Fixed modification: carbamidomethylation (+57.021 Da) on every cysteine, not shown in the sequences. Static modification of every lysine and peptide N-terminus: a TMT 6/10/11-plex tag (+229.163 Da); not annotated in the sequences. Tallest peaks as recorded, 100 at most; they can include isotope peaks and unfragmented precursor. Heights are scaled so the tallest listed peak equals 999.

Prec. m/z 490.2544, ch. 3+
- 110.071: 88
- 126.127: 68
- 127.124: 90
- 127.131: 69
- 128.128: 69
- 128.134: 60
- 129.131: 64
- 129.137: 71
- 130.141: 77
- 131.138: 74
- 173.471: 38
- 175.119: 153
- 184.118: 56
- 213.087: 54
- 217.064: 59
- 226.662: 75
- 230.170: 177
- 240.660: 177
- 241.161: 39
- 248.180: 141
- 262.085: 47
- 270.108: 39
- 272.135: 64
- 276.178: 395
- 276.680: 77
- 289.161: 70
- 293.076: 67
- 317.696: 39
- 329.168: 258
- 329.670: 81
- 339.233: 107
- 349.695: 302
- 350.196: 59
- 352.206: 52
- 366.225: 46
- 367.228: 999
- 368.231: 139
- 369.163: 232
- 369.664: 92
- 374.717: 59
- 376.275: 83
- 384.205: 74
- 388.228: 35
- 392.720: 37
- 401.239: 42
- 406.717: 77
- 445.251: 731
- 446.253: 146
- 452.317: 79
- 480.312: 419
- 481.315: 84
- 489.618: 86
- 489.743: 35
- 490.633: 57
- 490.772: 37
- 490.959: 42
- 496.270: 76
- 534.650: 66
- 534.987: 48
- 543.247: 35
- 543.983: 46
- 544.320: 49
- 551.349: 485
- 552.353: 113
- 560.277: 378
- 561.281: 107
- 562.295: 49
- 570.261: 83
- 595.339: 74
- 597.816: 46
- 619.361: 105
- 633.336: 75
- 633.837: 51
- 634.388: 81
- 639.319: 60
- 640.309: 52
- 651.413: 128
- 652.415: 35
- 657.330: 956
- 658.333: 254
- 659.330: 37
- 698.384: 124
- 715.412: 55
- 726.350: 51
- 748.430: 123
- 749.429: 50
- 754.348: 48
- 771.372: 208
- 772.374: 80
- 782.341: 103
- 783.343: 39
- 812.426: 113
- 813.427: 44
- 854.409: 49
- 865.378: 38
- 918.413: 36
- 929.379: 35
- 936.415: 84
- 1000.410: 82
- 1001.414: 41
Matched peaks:
  175.12 y1 +R
  289.16 y2 +N
  388.23 y3 +V
  445.25 y4 +G
  560.28 y5 +D
  657.33 y6 +P
  329.17 y6^2
  771.37 y7 +N
  918.41 y8 +M(ox)
  367.23 b1 +H
  184.12 b1^2
  480.31 b2 +I
  240.66 b2^2
  551.35 b3 +A
  276.18 b3^2
  698.38 b4 +M(ox)
  349.70 b4^2
  812.43 b5 +N
  406.72 b5^2
  272.14 y2-17
  543.25 y5-17
  639.32 y6-18
  640.31 y6-17
  754.35 y7-17
  854.41 y8-64
  634.39 b4-64
  748.43 b5-64
  339.23 a1
  452.32 a2
  213.09 int PD
  262.09 int M(ox)N
  270.11 int PDG
  110.07 H immonium
  230.17 cleaved tag
  126.13 reporter ion
  127.12 reporter ion
  127.13 reporter ion
  128.13 reporter ion
  128.13 reporter ion
  129.13 reporter ion
  129.14 reporter ion
  130.14 reporter ion
  131.14 reporter ion
  241.16 b2^2 13C
  276.68 b3^2 13C
  329.67 y6^2 13C
  350.20 b4^2 13C
  368.23 b1 13C
  446.25 y4 13C
  481.32 b2 13C
  552.35 b3 13C
  561.28 y5 13C
  658.33 y6 13C
  659.33 y6 13C2
  749.43 b5-64 13C
  772.37 y7 13C
  813.43 b5 13C
Best candidate: HIAM(ox)NPDGVNR, very high
Formula: C58[13C]4H102N19[15N]O19S; Theoretical neutral mass: 1467.7455 Da; Precursor error: -2.8 ppm; Share of listed intensity explained: 76%; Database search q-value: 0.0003; Organism: Chaetomium thermophilum; Neutral mass: 1467.741 Da

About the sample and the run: The sample was taken from Thermochaetoides thermophila. Conditions of this sample: strain: CGMCC 3.17990; material: mycelium; medium: CCM medium; time: 3 days growth; temperature: 30, 50 and 55 °C mixed in one TMT set; fraction: 4. Proteins were cut into peptides with trypsin. The measurements used Q Exactive Plus as the mass spectrometer and HCD for fragmentation.